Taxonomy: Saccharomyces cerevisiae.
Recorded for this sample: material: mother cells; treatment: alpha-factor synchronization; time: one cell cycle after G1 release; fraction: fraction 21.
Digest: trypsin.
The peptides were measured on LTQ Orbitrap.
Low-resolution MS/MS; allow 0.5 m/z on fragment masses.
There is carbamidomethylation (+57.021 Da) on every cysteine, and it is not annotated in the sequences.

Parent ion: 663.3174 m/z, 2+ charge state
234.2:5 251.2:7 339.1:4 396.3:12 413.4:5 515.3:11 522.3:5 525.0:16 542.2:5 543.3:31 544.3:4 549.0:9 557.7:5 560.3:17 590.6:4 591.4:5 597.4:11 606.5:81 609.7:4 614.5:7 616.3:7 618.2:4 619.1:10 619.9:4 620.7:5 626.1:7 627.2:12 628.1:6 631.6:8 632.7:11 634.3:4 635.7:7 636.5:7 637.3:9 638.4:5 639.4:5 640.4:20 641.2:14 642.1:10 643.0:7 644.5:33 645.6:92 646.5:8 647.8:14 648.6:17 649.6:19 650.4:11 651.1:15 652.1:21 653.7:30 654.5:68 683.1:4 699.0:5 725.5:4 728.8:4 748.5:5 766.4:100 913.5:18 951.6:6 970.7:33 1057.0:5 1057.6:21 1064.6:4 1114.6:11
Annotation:
mz,ion
251.2,b3-H2O
339.1,b4-NH3
396.3,b5-NH3
522.3,y5
543.3,b6-NH3
544.3,b6-NH3 13C
549.0,y11-H2O^2
560.3,b6
597.4,y12-H2O^2
606.5,y12^2
640.4,b7-NH3
654.5,precursor-H2O^2
748.5,y7-H2O
766.4,y7
913.5,y8
970.7,y9
1057.6,y10
1114.6,y11
Candidate sequences: {"NPGSGFPFGNGFK": "99%"}
Mods: none; Molecular formula: C62H84N16O17; Share of listed intensity explained: 48%; From protein: DnaJ-like chaperone JEM1 (JEM1, P40358); Position in protein: 628-640; Measured neutral mass: 1324.620 Da; Residues whose order the peaks leave open: P7-F8, G9-K13